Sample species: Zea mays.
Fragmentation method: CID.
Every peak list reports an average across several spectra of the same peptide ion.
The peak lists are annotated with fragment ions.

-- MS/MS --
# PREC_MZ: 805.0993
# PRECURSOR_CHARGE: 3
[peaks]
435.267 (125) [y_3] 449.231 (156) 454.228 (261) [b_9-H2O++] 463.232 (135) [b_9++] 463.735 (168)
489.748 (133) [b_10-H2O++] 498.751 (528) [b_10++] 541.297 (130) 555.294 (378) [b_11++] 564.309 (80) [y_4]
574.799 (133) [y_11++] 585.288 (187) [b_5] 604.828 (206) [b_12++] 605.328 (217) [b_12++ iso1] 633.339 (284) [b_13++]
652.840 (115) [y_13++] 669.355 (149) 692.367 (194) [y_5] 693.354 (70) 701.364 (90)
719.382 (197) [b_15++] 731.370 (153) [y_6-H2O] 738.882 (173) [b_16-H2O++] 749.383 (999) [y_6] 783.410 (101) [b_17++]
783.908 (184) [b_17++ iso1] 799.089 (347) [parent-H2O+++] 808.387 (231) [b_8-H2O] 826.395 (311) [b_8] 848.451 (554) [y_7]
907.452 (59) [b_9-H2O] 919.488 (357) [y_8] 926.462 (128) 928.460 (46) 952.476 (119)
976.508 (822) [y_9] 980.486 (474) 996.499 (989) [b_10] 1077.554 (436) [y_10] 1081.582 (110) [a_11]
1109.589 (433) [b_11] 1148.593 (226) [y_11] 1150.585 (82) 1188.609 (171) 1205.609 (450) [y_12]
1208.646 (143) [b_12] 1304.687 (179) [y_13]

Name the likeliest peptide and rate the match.
ALREDGPSVAIVGATGAVGQEFLR
P(correct): 0.99

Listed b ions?
b5, b8, b9, b10, b11, b12, b13, b15 and b17.